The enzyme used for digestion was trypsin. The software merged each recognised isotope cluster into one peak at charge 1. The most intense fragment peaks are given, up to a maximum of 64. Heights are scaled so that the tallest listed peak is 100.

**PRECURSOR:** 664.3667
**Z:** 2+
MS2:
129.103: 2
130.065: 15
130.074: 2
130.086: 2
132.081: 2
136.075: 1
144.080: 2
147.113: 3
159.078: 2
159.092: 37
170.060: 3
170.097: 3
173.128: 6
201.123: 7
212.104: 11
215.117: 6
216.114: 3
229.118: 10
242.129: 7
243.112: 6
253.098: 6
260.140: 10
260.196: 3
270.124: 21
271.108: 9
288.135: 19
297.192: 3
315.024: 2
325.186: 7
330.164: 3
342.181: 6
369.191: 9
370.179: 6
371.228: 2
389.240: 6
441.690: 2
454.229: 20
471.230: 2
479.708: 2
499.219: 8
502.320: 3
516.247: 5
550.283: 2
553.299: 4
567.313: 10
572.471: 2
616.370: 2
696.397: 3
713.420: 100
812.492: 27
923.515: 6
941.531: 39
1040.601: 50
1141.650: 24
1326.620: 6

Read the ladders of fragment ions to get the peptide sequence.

A precursor at m/z 664.3667 with charge 2+ means a neutral mass of 1326.719 Da.

y-ion series, C-terminus onward, starting at 19.018 (water plus a proton):
y1 147.113: +128.095 = K
y2 260.196: +113.083 = L/I
y3 389.240: +129.044 = E
y4 502.320: +113.080 = L/I
y5 616.370: +114.050 = N
y6 713.420: +97.050 = P
y7 812.492: +99.072 = V
y8 941.531: +129.039 = E
y9 1040.601: +99.070 = V
y10 1141.650: +101.049 = T
From the last y ion up to MH+: 186.08 = W

b ladder (N-terminus first), start = proton (1.007):
b2 288.135: +287.128 = a gap that could be M + R, or T + W
b4 516.247: +228.112 = a gap that could be D + L/I, or E + V, or M + P

The matched sequence, WTVEVPNIELK, has a theoretical mass of 1326.718 Da. These steps cannot tell L from I.

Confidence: 99%
Matched peaks: y1-H2O (129.103), y1-NH3 (130.086), y1 (147.113), Imm-W (159.092), internal TV-CO (173.128), internal TV (201.123), internal PN (212.104), internal VE (229.118), a2 (260.140), y2 (260.196), b2-H2O (270.124), b2 (288.135), internal PNI (325.186), internal TVE (330.164), b3-H2O (369.191), y3-H2O (371.228), y3 (389.240), internal PNIE (454.229), y4 (502.320), b4 (516.247), internal PNIEL (567.313), y5 (616.370), y6-NH3 (696.397), y6 (713.420), y7 (812.492), y8-H2O (923.515), y8 (941.531), y9 (1040.601), y10 (1141.650)